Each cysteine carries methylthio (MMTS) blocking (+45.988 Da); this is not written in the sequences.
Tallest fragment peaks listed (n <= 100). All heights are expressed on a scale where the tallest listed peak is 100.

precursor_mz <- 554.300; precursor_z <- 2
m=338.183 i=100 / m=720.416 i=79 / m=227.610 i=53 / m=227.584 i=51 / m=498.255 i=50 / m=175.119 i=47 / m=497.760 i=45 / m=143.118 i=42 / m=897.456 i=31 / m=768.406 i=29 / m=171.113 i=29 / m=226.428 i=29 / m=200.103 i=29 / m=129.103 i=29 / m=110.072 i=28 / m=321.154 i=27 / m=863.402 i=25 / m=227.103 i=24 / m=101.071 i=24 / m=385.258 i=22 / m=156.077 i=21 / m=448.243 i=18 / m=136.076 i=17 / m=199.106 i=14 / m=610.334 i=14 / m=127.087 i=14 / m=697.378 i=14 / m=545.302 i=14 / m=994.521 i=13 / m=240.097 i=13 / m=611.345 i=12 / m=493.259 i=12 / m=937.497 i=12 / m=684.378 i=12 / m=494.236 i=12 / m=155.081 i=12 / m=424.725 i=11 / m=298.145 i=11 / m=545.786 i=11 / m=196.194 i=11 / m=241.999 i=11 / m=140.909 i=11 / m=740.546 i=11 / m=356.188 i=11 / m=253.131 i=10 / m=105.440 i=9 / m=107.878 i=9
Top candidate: LPEASQAHVR
Assignment confidence: high, 99%
Modifications: none; Elemental formula: C47H78N16O15; Calculated mass: 1106.5833 Da; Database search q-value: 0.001; From protein: Tonsoku-like protein (TONSL, Q96HA7); Protein positions: 708-717; Protein's organism: Homo sapiens; Stretches of unproven order: Q6-V9
Assigned peaks: y1 175.119 | y5 610.334 | y6 697.378 | y7 768.406 | y8 897.456 | y9 994.521 | y9 2+ 497.760 | b5 498.255 | p-H2O 2+ 545.302 | p-NH3 2+ 545.786 | Q immonium 101.071 | H immonium 110.072

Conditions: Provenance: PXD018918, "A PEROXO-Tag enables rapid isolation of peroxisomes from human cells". The biological material was derived from Homo sapiens. Sample details: strain: HEK293T; material: whole-cell lysate; extract: none (whole-cell digest); pool: Control-PEROXO and HA-PEROXO cells combined, high pH fractionated. Proteins were cut into peptides with trypsin. The data come from Q Exactive HF-X.